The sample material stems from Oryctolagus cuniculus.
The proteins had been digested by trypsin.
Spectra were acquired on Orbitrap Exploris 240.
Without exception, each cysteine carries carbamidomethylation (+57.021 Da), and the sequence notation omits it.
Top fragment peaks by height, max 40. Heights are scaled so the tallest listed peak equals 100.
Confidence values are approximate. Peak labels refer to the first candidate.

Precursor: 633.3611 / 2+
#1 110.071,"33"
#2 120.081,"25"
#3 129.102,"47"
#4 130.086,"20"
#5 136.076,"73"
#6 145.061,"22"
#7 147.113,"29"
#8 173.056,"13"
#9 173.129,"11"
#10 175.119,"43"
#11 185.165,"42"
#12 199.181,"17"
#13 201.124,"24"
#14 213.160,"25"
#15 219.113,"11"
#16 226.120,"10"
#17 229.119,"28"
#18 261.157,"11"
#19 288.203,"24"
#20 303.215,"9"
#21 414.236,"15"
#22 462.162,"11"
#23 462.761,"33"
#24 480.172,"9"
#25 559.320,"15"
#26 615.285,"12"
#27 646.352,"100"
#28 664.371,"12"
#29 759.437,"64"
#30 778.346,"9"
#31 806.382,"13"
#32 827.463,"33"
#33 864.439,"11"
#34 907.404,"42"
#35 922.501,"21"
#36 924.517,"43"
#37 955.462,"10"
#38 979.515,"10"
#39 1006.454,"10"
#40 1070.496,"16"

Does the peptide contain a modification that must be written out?
No, none.

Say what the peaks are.
646.35 b(7)-18; 129.10 y(1)-18; 924.52 y(9); 827.46 y(8); 462.76 y(9)^2; 147.11 y(1); 229.12 b(2); 201.12 a(2); 130.09 y(1)-17; 414.24 y(8)^2; 664.37 b(7); 261.16 y(2); 226.12 int(PGA)

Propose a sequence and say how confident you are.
{"IDIPPGAVLENK": 0.99}

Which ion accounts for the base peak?
The peak at m/z 646.352 is the ion b(7)-18, which here means the first 7 residues (IDIPPGA), charge 1+ after loss of water.

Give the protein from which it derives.
UTP--glucose-1-phosphate uridylyltransferase (UGP2, G1TI71), residues 495 to 506 (shared; other genes: 1).

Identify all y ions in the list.
y1, y2, y8 and y9.